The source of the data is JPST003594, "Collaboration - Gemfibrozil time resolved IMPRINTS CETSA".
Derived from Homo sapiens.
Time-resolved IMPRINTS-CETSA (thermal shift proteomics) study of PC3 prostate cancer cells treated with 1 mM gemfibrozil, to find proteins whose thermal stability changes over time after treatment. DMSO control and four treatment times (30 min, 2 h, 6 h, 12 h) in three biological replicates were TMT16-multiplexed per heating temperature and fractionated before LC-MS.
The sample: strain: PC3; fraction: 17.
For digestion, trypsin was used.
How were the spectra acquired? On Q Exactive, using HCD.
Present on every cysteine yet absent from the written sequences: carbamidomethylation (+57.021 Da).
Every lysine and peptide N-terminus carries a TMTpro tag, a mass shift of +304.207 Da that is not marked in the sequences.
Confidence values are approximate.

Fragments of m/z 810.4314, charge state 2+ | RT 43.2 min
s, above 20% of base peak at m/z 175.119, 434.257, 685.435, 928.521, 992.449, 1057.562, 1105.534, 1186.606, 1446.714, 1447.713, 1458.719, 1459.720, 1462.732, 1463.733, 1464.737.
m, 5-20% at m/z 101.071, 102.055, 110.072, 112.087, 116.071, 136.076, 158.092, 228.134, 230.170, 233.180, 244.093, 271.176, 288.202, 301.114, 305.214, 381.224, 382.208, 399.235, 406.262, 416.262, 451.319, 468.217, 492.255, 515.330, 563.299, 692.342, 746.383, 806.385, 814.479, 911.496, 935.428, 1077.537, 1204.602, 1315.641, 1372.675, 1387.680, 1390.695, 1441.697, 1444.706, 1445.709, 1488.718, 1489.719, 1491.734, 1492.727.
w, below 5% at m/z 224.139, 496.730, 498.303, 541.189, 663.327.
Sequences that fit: {"EEENEGIVQLR": "secure, 99%"}
Mods: only the fixed ones; Calculated monoisotopic mass: 1618.8487 Da; Intensity explained: 47%; Taxon: Homo sapiens; Observed mass: 1618.848 Da; Order not fixed by the main ion series: none
Labelled peaks: y1 = 175.119 | y2 = 288.202 | y3 = 416.262 | y4 = 515.330 | y6 = 685.435 | y7 = 814.479 | y8 = 928.521 | y9 = 1057.562 | y10 = 1186.606 | b1 = 434.257 | b2 = 563.299 | b3 = 692.342 | b4 = 806.385 | b5 = 935.428 | b6 = 992.449 | b7 = 1105.534 | b8 = 1204.602 | y1-NH3 = 158.092 | y2-NH3 = 271.176 | y3-NH3 = 399.235 | y4-NH3 = 498.303 | y8-NH3 = 911.496 | b9-NH3 = 1315.641 | a1 = 406.262 | a7 = 1077.537 | internal-VQ = 228.134 | internal-EN = 244.093 | internal-NEG = 301.114 | Imm-Q = 101.071 | Imm-E = 102.055 | Imm-R-NH3 = 112.087 | whole tag = 305.214